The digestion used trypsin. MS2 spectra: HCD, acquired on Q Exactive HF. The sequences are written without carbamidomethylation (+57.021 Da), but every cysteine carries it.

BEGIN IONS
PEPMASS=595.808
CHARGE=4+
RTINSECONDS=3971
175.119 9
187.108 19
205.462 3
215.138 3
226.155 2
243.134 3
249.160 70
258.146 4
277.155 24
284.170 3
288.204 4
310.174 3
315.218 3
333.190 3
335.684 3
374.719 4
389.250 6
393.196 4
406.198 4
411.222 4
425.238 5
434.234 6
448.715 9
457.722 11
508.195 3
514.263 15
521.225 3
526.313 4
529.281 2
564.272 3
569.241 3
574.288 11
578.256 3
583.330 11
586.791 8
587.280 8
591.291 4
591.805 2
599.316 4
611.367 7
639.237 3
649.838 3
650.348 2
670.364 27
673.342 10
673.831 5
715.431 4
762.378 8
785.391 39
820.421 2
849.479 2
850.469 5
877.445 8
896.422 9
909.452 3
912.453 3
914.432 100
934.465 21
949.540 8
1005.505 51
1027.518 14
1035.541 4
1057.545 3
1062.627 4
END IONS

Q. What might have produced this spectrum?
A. RPPLFHTWPTTHFYEVSHK
Conf.: 0.99

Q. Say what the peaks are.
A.
| m/z | ion |
|---|---|
| 1005.505 | b16^2 |
| 574.288 | y9^2 |
| 673.342 | y11^2 |
| 762.378 | y6 |
| 611.367 | b5 |
| 425.238 | b7^2 |
| 374.719 | b6^2 |
| 591.291 | prec-H2O^4 |
| 599.316 | y5 |
| 1035.541 | b8 |
| 909.452 | y7 |
| 284.170 | y2 |
| 849.479 | b7 |